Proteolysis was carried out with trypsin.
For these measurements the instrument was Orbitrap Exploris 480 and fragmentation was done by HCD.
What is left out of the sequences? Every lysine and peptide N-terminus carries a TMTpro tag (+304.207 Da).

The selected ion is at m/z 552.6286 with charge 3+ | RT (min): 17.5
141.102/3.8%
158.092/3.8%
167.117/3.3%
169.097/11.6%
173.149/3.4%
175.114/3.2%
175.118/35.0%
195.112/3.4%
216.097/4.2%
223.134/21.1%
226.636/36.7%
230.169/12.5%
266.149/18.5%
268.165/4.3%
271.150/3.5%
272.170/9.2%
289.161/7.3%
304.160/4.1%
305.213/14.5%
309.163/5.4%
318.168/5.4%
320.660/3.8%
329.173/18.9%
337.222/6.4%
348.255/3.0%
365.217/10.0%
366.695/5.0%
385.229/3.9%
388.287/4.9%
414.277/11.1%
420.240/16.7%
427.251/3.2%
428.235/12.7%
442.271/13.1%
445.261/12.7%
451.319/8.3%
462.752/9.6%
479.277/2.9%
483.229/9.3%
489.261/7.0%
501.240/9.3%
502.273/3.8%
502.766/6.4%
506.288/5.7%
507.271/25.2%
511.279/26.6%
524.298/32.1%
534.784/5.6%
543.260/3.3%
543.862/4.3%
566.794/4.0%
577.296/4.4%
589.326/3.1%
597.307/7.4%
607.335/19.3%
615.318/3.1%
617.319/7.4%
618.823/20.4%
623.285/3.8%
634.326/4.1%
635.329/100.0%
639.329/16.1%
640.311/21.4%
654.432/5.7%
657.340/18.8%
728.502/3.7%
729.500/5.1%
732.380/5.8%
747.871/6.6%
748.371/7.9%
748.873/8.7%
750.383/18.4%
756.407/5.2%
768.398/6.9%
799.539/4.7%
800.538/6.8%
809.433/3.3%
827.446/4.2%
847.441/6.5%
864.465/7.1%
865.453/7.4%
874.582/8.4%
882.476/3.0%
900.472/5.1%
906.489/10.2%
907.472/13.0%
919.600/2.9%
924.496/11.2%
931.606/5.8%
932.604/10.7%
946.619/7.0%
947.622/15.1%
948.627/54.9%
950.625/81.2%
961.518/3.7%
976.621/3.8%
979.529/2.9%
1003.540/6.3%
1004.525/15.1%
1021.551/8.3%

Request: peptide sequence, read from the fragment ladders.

The neutral mass calculated from the precursor m/z 552.6286 and charge 3+ is 1654.864 Da.

From a start of water plus a proton (19.018), the y ions read from the C-terminal end:
y1 175.118: +156.100 = R
y3 445.261: +270.143 = maybe N + R; order not shown
y5 657.340: +212.079 = maybe D + P; order not shown
y6 756.407: +99.067 = V
y7 827.446: +71.039 = A
y8 924.496: +97.050 = P
y9 1021.551: +97.055 = P
From the last y ion to the intact peptide (MH+): 634.32 = a stretch of undetermined residues

b-ion series, N-terminus onward, starting at 1.007 (a proton):
b1 420.240: +419.233 = D with the terminal +304.21
b2 507.271: +87.031 = S
b3 635.329: +128.058 = Q
b4 732.380: +97.051 = P
b6 900.472: +168.092 = maybe A + P; order not shown

These singly charged ions give only part of the sequence: DSQPPAV<gap 212.079><gap 270.143>R.

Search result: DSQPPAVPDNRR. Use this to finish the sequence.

PD weighs 212.080, for the gap of 212.079.
NR weighs 270.144, for the gap of 270.143.
Its calculated mass is 1654.871 Da, and the precursor gives 1654.864.

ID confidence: confident
Fragment matches:
  175.12 y1
  445.26 y3
  223.13 y3++
  657.34 y5
  329.17 y5++
  756.41 y6
  827.45 y7
  924.50 y8
  462.75 y8++
  1021.55 y9
  511.28 y9++
  618.82 y11++
  420.24 b1
  507.27 b2
  635.33 b3
  732.38 b4
  900.47 b6
  158.09 y1-NH3
  427.25 y3-H2O
  428.24 y3-NH3
  543.26 y4-NH3
  639.33 y5-H2O
  640.31 y5-NH3
  320.66 y5-NH3++
  809.43 y7-H2O
  906.49 y8-H2O
  907.47 y8-NH3
  1003.54 y9-H2O
  1004.53 y9-NH3
  502.27 y9-H2O++
  502.77 y9-NH3++
  566.79 y10-NH3++
  489.26 b2-H2O
  617.32 b3-H2O
  479.28 a2
  607.34 a3
  141.10 int. PA-CO
  167.12 int. PP-CO
  169.10 int. PA
  195.11 int. PP
  216.10 int. SQ
  266.15 int. PPA
  268.17 int. PAV
  271.15 int. NR
  365.22 int. PPAV
  483.23 int. PDNR
  577.30 int. PPAVPD
  305.21 cleaved tag